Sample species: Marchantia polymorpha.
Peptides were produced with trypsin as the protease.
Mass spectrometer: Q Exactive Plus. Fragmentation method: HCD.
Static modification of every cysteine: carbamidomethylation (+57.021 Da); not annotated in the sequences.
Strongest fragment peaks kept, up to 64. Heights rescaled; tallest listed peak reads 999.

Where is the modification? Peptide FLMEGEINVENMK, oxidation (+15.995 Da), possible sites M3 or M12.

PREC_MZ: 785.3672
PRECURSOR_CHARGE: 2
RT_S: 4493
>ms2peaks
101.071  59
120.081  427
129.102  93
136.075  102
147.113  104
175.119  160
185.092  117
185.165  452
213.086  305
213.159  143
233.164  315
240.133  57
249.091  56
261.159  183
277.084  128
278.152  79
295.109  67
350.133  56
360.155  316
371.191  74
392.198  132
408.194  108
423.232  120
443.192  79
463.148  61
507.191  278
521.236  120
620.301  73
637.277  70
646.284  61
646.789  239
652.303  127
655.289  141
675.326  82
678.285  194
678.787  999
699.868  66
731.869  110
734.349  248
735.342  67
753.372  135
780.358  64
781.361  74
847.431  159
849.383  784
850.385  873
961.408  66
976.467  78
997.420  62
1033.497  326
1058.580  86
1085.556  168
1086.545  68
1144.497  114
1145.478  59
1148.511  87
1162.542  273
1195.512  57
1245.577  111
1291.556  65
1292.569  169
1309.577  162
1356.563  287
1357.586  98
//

The modification resides on M3; written in full, FLM(+15.99)EGEINVENMK. M3, not M12, is consistent with y2 at 278.152, y6 at 734.349 and y7 at 847.431.

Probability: 99%
Fragment matches: 120.081 imm(F) | 129.102 y1-H2O | 147.113 y1 | 233.164 a2 | 261.159 b2 | 278.152 y2 | 392.198 y3 | 408.194 b3 | 463.148 int. M(+15.99)EGE | 521.236 y4 | 620.301 y5 | 646.284 y11-H2O++ | 655.289 y11++ | 734.349 y6 | 753.372 precursor-CH4SO++ | 847.431 y7 | 976.467 y8 | 1033.497 y9 | 1162.542 y10 | 1245.577 y11-CH4SO | 1291.556 y11-H2O | 1292.569 b11 | 1309.577 y11